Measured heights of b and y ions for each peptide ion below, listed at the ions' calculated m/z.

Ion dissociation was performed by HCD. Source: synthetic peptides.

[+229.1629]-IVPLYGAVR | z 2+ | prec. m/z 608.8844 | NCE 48
175.1190|0.67 [y1]  274.1874|0.07 [y2]
343.2543|1.00 [b1]  345.2245|0.04 [y3]
402.2459|0.10 [y4]  442.3227|0.74 [b2]
539.3754|0.05 [b3]  565.3093|0.08 [y5]
652.4595|0.26 [b4]  678.3933|0.03 [y6]
775.4461|0.21 [y7]  815.5228|0.03 [b5]
872.5443|0.06 [b6]  874.5145|0.08 [y8]
943.5814|0.01 [b7]

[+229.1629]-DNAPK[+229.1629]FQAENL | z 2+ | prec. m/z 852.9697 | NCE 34
132.1019|0.02 [y1]  246.1448|0.07 [y2]
345.1971|0.63 [b1]  459.2401|0.46 [b2]
492.7976|0.36 [b5²⁺]  530.2772|0.63 [b3]
566.3318|0.33 [b6²⁺]  627.3300|0.05 [b4]
630.3611|1.00 [b7²⁺]  665.8796|0.54 [b8²⁺]
730.4009|0.76 [b9²⁺]  787.4224|0.58 [b10²⁺]
984.5878|0.06 [b5]  1078.6094|0.03 [y7]
1131.6562|0.04 [b6]  1175.6622|0.27 [y8]
1246.6993|0.05 [y9]  1259.7148|0.03 [b7]
1330.7520|0.01 [b8]  1360.7422|0.07 [y10]
1459.7946|0.01 [b9]

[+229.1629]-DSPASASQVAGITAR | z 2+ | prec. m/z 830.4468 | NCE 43
175.1190|0.58 [y1]  246.1561|0.10 [y2]
345.1971|1.00 [b1]  347.2037|0.10 [y3]
432.2292|0.40 [b2]  460.2878|0.03 [y4]
517.3093|0.10 [y5]  529.2819|0.04 [b3]
588.3464|0.14 [y6]  600.3190|0.27 [b4]
658.3519|0.01 [y14²⁺]  687.3511|0.24 [b5]
758.3882|0.21 [b6]  815.4734|0.07 [y8]
845.4202|0.16 [b7]  902.5054|0.08 [y9]
973.4788|0.21 [b8]  1060.5746|0.08 [y11]
1072.5472|0.04 [b9]  1131.6117|0.05 [y12]
1143.5844|0.03 [b10]  1200.6058|0.02 [b11]
1228.6644|0.16 [y13]  1315.6964|0.19 [y14]

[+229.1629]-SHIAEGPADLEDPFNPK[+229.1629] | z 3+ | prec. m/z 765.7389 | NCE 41
227.6342|0.03 [b2²⁺]  237.1679|0.04 [y2²⁺]
284.1762|0.08 [b3²⁺]  317.2022|0.12 [b1]
319.6948|0.09 [b4²⁺]  376.2757|0.26 [y1]
384.2161|0.06 [b5²⁺]  412.7268|0.18 [b6²⁺]
454.2611|0.64 [b2]  461.2532|0.08 [b7²⁺]
473.3285|1.00 [y2]  496.7718|0.04 [b8²⁺]
554.2852|0.17 [b9²⁺]  567.3452|0.36 [b3]
587.3714|0.16 [y3]  638.3823|0.24 [b4]
734.4398|0.06 [y4]  767.4249|0.20 [b5]
824.4464|0.16 [b6]  831.4926|0.14 [y5]
946.5195|0.02 [y6]  992.5363|0.01 [b8]
1107.5632|0.06 [b9]  1464.7168|0.01 [b12]

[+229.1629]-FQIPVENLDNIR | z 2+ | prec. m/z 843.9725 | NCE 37
175.1190|0.22 [y1]  288.2030|0.04 [y2]
377.2386|0.36 [b1]  402.2459|0.52 [y3]
505.2972|1.00 [b2]  517.2729|0.04 [y4]
535.2855|0.01 [y9²⁺]  618.3813|0.52 [b3]
630.3569|0.03 [y5]  715.4340|0.02 [b4]
744.3999|0.15 [y6]  814.5024|0.10 [b5]
873.4424|0.05 [y7]  943.5450|0.09 [b6]
972.5109|0.04 [y8]  1057.5880|0.06 [b7]
1069.5636|0.80 [y9]  1170.6720|0.02 [b8]
1182.6477|0.15 [y10]  1285.6990|0.06 [b9]
1310.7063|0.14 [y11]  1399.7419|0.03 [b10]
1512.8259|0.05 [b11]

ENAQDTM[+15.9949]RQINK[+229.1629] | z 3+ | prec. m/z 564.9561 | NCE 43
244.0928|0.28 [b2]  315.1299|0.16 [b3]
376.2757|0.52 [y1]  444.2849|0.17 [y5²⁺]
490.3187|1.00 [y2]  517.8026|0.08 [y6²⁺]
568.3264|0.15 [y7²⁺]  603.4027|0.31 [y3]
625.8398|0.23 [y8²⁺]  689.8691|0.07 [y9²⁺]
725.3877|0.06 [y10²⁺]  731.4613|0.21 [y4]

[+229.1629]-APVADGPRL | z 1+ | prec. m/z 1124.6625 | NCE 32
301.2073|0.05 [b1]  385.2558|0.02 [y3]
442.2773|1.00 [y4]  497.3285|0.03 [b3]
557.3042|0.01 [y5]  568.3656|0.03 [b4]
683.3926|0.14 [b5]  740.4140|0.02 [b6]
824.4625|0.02 [y8]  993.5679|0.04 [b8]

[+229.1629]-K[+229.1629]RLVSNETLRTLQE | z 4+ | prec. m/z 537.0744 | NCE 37
148.0604|0.68 [y1]  248.5146|0.08 [b2³⁺]
372.2682|0.08 [b2²⁺]  386.2571|0.29 [b6³⁺]
429.2713|0.76 [b7³⁺]  462.9538|0.27 [b8³⁺]
521.8605|0.14 [b5²⁺]  552.6822|0.73 [b10³⁺]
578.8820|0.57 [b6²⁺]  586.3647|0.83 [b11³⁺]
624.0594|1.00 [b12³⁺]  643.4033|0.63 [b7²⁺]
646.3519|0.19 [y5]  666.7457|0.59 [b13³⁺]
693.9271|0.27 [b8²⁺]  750.4691|0.10 [b9²⁺]
759.4359|0.32 [y6]  860.4836|0.25 [y7]

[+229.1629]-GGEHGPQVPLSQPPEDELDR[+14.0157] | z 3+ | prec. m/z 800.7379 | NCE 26
189.1346|0.07 [y1]  334.1717|0.05 [b5²⁺]
382.6981|0.03 [b6²⁺]  446.7274|0.44 [b7²⁺]
473.2557|0.02 [b3]  492.7353|0.40 [y8²⁺]
496.2616|1.00 [b8²⁺]  544.7880|0.04 [b9²⁺]
546.2882|0.04 [y4]  601.3300|0.14 [b10²⁺]
610.3146|0.11 [b4]  644.8460|0.07 [b11²⁺]
661.3151|0.01 [y5]  667.3361|0.08 [b5]
705.3490|0.19 [y12²⁺]  708.8753|0.30 [b12²⁺]
754.8832|0.03 [y13²⁺]  757.4017|0.02 [b13²⁺]
887.4105|0.08 [y7]  892.4474|0.05 [b7]
895.9496|0.02 [y16²⁺]  984.4633|0.58 [y8]
991.5159|0.27 [b8]  1112.5219|0.04 [y9]
1199.5538|0.10 [y10]  1312.6379|0.02 [y11]
1409.6907|0.28 [y12]  1416.7433|0.07 [b12]
1508.7592|0.02 [y13]

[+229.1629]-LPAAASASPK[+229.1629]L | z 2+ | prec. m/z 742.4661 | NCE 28
343.2543|1.00 [b1]  440.3070|0.02 [b2]
511.3441|0.05 [b3]  571.3425|0.22 [y10²⁺]
582.3813|0.08 [b4]  586.4125|0.20 [y3]
653.4184|0.06 [b5]  673.4446|0.11 [y4]
676.9188|0.11 [b10²⁺]  740.4504|0.03 [b6]
744.4817|0.06 [y5]  811.4875|0.04 [b7]
831.5137|0.09 [y6]  898.5195|0.06 [b8]
902.5508|0.07 [y7]  973.5880|0.03 [y8]
1044.6251|0.02 [y9]  1141.6779|0.53 [y10]

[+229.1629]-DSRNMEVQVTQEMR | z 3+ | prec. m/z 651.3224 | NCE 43
175.1190|1.00 [y1]  294.6688|0.18 [b3²⁺]
306.1594|0.77 [y2]  345.1971|0.36 [b1]
351.6902|0.13 [b4²⁺]  417.2105|0.06 [b5²⁺]
432.2292|0.09 [b2]  435.2020|0.06 [y3]
481.7318|0.50 [b6²⁺]  531.2660|0.25 [b7²⁺]
563.2606|0.06 [y4]  588.3303|0.04 [b3]
595.2953|0.58 [b8²⁺]  644.8295|0.12 [b9²⁺]
664.3083|0.22 [y5]  695.3533|0.07 [b10²⁺]
702.3732|0.03 [b4]  759.3826|0.03 [b11²⁺]
763.3767|0.17 [y6]  804.3851|0.12 [y13²⁺]
891.4353|0.14 [y7]  962.4563|0.06 [b6]
990.5037|0.10 [y8]  1061.5247|0.03 [b7]
1119.5463|0.05 [y9]  1189.5833|0.02 [b8]
1250.5868|0.03 [y10]  1364.6296|0.02 [y11]

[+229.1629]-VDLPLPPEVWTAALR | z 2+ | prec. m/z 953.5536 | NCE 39
175.1190|0.12 [y1]  329.2386|0.12 [b1]
359.2401|0.02 [y3]  430.2773|0.03 [y4]
444.2656|1.00 [b2]  531.3250|0.02 [y5]
557.3496|0.32 [b3]  570.3140|0.04 [y10²⁺]
654.4024|0.13 [b4]  717.4042|0.03 [y6]
767.4865|0.32 [b5]  816.4727|0.09 [y7]
1042.5680|0.05 [y9]  1090.6345|0.02 [b8]
1139.6207|0.33 [y10]  1189.7030|0.04 [b9]
1252.7048|0.04 [y11]  1349.7576|0.41 [y12]
1462.8417|0.18 [y13]  1577.8687|0.06 [y14]

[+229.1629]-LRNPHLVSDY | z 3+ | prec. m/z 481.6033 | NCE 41
182.0812|0.25 [y1]  250.1813|0.04 [b2²⁺]
297.1081|0.04 [y2]  307.2028|0.09 [b3²⁺]
343.2543|0.02 [b1]  355.7292|0.10 [b4²⁺]
424.2586|1.00 [b5²⁺]  480.8007|0.23 [b6²⁺]
499.3554|0.03 [b2]  530.3349|0.06 [b7²⁺]
573.8509|0.01 [b8²⁺]  613.3983|0.06 [b3]
631.3644|0.04 [b9²⁺]  710.4510|0.08 [b4]
847.5100|0.12 [b5]  960.5941|0.01 [b6]

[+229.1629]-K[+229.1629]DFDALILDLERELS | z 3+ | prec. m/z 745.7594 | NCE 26
351.7312|0.09 [b2²⁺]  425.2654|0.01 [b3²⁺]
482.7788|0.20 [b4²⁺]  504.2776|0.02 [y4]
518.2974|0.03 [b5²⁺]  574.8394|0.13 [b6²⁺]
631.3815|0.15 [b7²⁺]  633.3203|0.02 [y5]
687.9235|0.08 [b8²⁺]  745.4370|1.00 [b9²⁺]
801.9790|0.02 [b10²⁺]  861.4312|0.05 [y7]
866.5003|0.02 [b11²⁺]  974.5153|0.06 [y8]
1009.0721|0.01 [b13²⁺]  1087.5994|0.03 [y9]
1200.6835|0.01 [y10]  1271.7206|0.06 [y11]